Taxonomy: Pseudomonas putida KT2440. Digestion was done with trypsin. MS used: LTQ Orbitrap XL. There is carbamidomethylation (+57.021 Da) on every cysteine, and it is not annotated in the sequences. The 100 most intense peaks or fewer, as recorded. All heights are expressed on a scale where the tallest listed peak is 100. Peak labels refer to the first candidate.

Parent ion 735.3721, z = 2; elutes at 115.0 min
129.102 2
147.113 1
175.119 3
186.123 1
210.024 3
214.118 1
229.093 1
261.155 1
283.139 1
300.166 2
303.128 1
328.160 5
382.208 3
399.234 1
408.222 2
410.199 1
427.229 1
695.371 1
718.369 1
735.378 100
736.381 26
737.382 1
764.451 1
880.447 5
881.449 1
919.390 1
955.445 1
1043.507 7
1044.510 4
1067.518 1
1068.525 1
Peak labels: y1 at 147.113, y2 at 261.155, y3 at 408.222, y6 at 695.371, y8 at 880.447, y9 at 1043.507, b3 at 214.118, b4 at 328.160, b5 at 427.229, b5-17 at 410.199, a2 at 129.102, a3 at 186.123, a4 at 300.166, a5 at 399.234, int. GGN at 229.093, int. QSS at 303.128, y8 iso1 at 881.449, y9 iso1 at 1044.510
Top candidate: VGGNVYGQSSIFNK
Estimated confidence: near certain
Other contenders: none
Mods: none | Formula: C65H100N18O21 | Monoisotopic mass: 1468.7310 Da | Error: -0.9 ppm | Protein: Outer membrane ferripyoverdine receptor FpvA, TonB-dependent (fpvA, Q88F81) | Neutral mass: 1468.730 Da | Residues whose order the peaks leave open: V1-G3, G7-Q8, S9-I11